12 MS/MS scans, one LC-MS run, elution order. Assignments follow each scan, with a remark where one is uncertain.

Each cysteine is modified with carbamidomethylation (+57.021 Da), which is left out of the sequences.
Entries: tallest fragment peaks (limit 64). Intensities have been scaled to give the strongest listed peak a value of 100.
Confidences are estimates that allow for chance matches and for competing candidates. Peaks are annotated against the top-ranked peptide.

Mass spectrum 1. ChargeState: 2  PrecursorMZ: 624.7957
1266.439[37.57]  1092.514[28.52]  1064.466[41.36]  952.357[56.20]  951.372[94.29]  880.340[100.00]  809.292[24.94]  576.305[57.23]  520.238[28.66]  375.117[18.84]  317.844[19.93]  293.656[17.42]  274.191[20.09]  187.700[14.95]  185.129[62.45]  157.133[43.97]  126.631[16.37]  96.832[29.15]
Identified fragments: 520.238 -> y4+, 809.292 -> y6+, 880.340 -> y7+, 951.372 -> y8+, 1064.466 -> y9+, 185.129 -> b2+, 157.133 -> a2+
Putative peptide: IAIAACEQCGR
Conf.: firm, 99%
Mods: only the fixed ones
Precursor error: +1.4 ppm
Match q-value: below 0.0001

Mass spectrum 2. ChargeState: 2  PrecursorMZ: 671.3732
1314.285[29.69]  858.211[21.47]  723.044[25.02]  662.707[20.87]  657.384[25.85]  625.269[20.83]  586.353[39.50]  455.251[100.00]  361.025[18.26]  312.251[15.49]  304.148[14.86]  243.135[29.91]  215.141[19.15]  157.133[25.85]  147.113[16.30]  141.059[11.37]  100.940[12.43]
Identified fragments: 147.113 -> y1+, 586.353 -> y6+, 657.384 -> y7+, 243.135 -> b2+, 215.141 -> a2+
Putative peptide: IEVTGNAAPGITAK
Conf.: good, 90%
Mods: none
Precursor error: +1.4 ppm
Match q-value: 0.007

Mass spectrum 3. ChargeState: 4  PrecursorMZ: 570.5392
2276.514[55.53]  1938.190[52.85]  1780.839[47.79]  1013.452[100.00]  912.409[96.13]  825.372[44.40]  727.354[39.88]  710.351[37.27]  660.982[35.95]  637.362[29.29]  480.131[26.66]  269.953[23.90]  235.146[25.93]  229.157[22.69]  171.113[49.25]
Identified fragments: 710.351 -> y5+, 825.372 -> y6+, 912.409 -> y7+, 1013.452 -> y8+, 660.982 -> y16+++, 727.354 -> y18+++, 171.113 -> b2+
Putative peptide: VAQIRQQIEEATSDYDREK
Conf.: good, 90%
Mods: none
Precursor error: +3.8 ppm
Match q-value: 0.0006

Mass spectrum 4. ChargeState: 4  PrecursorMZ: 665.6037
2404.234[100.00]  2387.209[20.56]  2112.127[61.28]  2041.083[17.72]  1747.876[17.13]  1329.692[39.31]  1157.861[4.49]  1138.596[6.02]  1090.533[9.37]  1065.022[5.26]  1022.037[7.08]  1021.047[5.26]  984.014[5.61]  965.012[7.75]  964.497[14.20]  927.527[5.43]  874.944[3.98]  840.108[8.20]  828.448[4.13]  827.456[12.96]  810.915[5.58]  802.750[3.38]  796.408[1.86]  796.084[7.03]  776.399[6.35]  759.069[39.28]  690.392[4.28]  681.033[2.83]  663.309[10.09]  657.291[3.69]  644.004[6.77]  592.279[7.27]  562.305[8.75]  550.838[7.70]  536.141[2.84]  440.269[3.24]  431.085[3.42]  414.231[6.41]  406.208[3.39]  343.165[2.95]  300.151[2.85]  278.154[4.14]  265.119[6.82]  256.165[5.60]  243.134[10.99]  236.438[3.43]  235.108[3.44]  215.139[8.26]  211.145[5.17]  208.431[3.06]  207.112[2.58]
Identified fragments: 278.154 -> y2+, 562.305 -> y5+, 690.392 -> y6+, 827.456 -> y7+, 414.231 -> y7++, 964.497 -> y17++, 2041.083 -> y18+, 1021.047 -> y18++, 681.033 -> y18+++, 2112.127 -> y19+, 759.069 -> y20+++, 2404.234 -> y21+, 256.165 -> b3+, 2387.209 -> y21-NH3+, 207.112 -> YA-CO internal, 215.139 -> IT internal, 235.108 -> YA internal, 243.134 -> IE internal
Putative peptide: AAIEYAITNDRDSVTLVHKGNIMK
Conf.: tentative, 45%
Other candidates: AALEYAITNDRDSVTLVHKGNIMK, tentative, 45%

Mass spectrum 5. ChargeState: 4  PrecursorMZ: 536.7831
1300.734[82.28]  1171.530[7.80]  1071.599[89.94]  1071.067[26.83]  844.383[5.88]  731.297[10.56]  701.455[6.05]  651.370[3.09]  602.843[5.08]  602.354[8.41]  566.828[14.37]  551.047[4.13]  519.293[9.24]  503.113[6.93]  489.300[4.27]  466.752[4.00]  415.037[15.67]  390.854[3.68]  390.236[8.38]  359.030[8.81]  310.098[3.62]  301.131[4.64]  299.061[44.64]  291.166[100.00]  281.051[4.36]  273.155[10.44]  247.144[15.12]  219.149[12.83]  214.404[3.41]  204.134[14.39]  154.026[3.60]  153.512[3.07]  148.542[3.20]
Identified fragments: 566.828 -> y11++, 602.354 -> y12++, 1300.734 -> y13+, 301.131 -> b2+, 731.297 -> b6+, 844.383 -> b7+
Putative peptide: YHSLDDLPAGSIVGTSSLRR
Conf.: good, 90%
Mods: none
Precursor error: +0.5 ppm
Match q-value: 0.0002

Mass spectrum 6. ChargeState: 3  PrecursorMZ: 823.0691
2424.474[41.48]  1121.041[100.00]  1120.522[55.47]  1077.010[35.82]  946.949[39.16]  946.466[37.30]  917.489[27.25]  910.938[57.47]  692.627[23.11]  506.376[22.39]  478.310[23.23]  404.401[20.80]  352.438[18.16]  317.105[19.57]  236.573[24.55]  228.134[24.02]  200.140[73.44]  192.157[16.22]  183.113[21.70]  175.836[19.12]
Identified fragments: 917.489 -> y9+, 910.938 -> y17++, 946.466 -> y18++, 1077.010 -> y20++, 1120.522 -> y21++, 228.134 -> b2+, 200.140 -> a2+
Putative peptide: NLSNFASQGSECRVDSDVVALAK
Conf.: tentative, 60%
Other candidates: anything else, tentative, 40%

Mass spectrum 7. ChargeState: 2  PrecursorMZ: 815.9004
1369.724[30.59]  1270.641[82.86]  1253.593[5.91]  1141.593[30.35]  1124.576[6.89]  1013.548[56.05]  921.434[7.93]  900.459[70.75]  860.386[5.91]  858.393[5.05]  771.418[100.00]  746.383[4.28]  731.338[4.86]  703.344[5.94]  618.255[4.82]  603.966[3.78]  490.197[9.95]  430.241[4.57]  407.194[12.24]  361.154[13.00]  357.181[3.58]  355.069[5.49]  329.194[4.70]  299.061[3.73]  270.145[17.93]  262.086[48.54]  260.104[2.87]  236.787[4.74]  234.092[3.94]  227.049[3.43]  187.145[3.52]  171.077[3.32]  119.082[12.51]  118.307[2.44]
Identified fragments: 329.194 -> y3+, 430.241 -> y4+, 771.418 -> y7+, 900.459 -> y8+, 1013.548 -> y9+, 1141.593 -> y10+, 1270.641 -> y11+, 1369.724 -> y12+, 262.086 -> b2+, 361.154 -> b3+, 490.197 -> b4+, 618.255 -> b5+, 731.338 -> b6+, 860.386 -> b7+, 1124.576 -> y10-NH3+, 234.092 -> a2+, 703.344 -> a6+, 260.104 -> CV internal
Putative peptide: TCVEQLEPLMTGPR
Conf.: firm, 99%
Mods: only the fixed ones
Precursor error: +0.5 ppm
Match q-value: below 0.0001

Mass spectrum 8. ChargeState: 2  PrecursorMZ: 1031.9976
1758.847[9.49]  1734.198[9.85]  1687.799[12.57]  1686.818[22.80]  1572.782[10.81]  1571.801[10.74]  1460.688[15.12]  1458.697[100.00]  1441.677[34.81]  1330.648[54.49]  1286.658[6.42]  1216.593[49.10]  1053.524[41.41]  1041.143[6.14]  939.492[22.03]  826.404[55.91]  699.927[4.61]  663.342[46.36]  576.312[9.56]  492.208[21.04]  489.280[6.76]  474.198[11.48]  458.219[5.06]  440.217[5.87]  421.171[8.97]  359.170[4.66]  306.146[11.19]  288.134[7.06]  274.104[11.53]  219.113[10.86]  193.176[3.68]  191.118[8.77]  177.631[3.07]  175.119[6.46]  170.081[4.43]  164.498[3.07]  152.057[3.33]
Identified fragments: 175.119 -> y1+, 489.280 -> y4+, 576.312 -> y5+, 663.342 -> y6+, 826.404 -> y7+, 939.492 -> y8+, 1053.524 -> y9+, 1216.593 -> y10+, 1330.648 -> y11+, 1458.697 -> y12+, 1571.801 -> y13+, 1686.818 -> y14+, 219.113 -> b2+, 306.146 -> b3+, 492.208 -> b5+, 1441.677 -> y12-NH3+, 288.134 -> b3-H2O+, 359.170 -> b4-H2O+, 474.198 -> b5-H2O+, 191.118 -> a2+, 274.104 -> SAD internal, 421.171 -> FSAD internal
Putative peptide: AFSADIQNYNLYSSNTVR
Conf.: firm, 99%
Mods: none
Precursor error: +2.5 ppm
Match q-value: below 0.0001

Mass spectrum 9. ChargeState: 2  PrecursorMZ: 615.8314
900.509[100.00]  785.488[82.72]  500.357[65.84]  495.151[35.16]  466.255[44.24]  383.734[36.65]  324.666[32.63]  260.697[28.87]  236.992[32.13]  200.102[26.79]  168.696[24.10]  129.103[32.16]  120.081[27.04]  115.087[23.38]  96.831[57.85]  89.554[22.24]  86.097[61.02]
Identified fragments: 500.357 -> y4+, 785.488 -> y7+, 900.509 -> y8+, 200.102 -> b3+, 115.087 -> a2+, 86.097 -> Imm-L/I
Putative peptide: AAGMDAVDVRLL
Conf.: good, 90%
Mods: none
Precursor error: +3.6 ppm
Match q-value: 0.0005

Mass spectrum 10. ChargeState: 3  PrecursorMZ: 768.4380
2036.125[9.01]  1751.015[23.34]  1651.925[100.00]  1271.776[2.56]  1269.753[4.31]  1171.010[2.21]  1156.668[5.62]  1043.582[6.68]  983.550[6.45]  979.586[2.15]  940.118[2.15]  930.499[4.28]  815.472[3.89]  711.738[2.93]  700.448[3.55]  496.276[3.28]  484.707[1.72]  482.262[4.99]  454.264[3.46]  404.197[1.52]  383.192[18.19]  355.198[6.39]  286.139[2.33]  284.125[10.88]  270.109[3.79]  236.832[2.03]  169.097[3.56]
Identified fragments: 700.448 -> y6+, 815.472 -> y7+, 930.499 -> y8+, 1043.582 -> y9+, 1156.668 -> y10+, 1269.753 -> y11+, 1651.925 -> y15+, 1751.015 -> y16+, 2036.125 -> y19+, 711.738 -> y20+++, 169.097 -> PA internal, 270.109 -> PGD internal, 284.125 -> PAD internal, 286.139 -> ADV internal, 383.192 -> PADV internal, 482.262 -> PADVV internal, 496.276 -> PGDIL internal
Putative peptide: GLPADVVPGDILLLDDGRVQLK
Conf.: good, 90%
Mods: none
Precursor error: +1.1 ppm
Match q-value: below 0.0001

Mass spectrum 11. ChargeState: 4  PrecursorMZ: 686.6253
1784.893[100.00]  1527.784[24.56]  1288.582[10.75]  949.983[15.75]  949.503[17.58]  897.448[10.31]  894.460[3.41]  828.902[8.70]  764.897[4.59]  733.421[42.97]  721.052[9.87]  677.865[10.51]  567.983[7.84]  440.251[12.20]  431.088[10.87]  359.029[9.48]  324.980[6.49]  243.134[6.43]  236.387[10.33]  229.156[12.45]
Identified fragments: 733.421 -> y6+, 1527.784 -> b13+, 1784.893 -> b15+, 949.503 -> b16++, 229.156 -> y2-NH3+, 243.134 -> EL internal
Putative peptide: IRANPDYLRDVVDQELLPYVQVK
Conf.: tentative, 60%
Other candidates: anything else, tentative, 40%

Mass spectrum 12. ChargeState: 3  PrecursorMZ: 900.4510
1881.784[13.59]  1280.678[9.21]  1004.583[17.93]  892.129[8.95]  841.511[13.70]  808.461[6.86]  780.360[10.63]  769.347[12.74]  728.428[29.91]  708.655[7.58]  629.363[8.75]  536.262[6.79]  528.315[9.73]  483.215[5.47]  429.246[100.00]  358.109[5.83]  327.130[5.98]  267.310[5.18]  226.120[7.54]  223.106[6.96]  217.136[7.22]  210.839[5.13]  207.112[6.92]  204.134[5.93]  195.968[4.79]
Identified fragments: 204.134 -> y2+, 429.246 -> y4+, 528.315 -> y5+, 629.363 -> y6+, 728.428 -> y7+, 841.511 -> y8+, 1004.583 -> y9+, 1280.678 -> y11+, 769.347 -> b7+, 207.112 -> a2+, 226.120 -> PQ internal, 327.130 -> PDN internal
Putative peptide: AYSYVNAPDNPNLEFYLVTVPQGK
Conf.: good, 90%
Mods: none
Precursor error: +1.2 ppm
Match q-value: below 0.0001

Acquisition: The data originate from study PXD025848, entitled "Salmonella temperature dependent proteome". The sample originates from Salmonella enterica subsp. enterica serovar Typhimurium str. 14028S. The proteins underwent trypsin digestion. Acquisition instrument: Q Exactive.